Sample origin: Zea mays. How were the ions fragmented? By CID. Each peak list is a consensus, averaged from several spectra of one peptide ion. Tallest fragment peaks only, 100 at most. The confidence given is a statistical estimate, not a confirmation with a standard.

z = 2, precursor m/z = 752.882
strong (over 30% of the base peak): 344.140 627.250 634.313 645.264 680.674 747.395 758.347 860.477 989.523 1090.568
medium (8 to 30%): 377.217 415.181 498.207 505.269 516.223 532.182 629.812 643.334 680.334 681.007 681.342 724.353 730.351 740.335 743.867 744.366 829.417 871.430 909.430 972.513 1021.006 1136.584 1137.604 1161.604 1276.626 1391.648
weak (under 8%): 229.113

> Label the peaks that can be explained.
b2: 229.11
b3: 344.14
y3: 377.22
b4: 415.18
b5-H2O: 498.21
y4: 505.27
b5: 516.22
b6-H2O: 627.25
y11-H2O^2: 629.81
y5: 634.31
b6: 645.26
a7: 730.35
b7-H2O: 740.34
precursor-H2O^2: 743.87
precursor-NH3^2: 744.37
y6: 747.40
b7: 758.35
y7: 860.48
b8: 871.43
y8: 989.52
y9: 1090.57
y10: 1161.60
y11: 1276.63
y12: 1391.65

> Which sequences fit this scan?
* IDDATELIEQMVK (0.99)

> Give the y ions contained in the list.
y3, y4, y5, y6, y7, y8, y9, y10, y11 and y12.

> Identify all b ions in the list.
b2, b3, b4, b5, b6, b7 and b8.

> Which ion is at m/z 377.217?
Peak m/z 377.217 -> y3: the last 3 residues (MVK), charge 1+.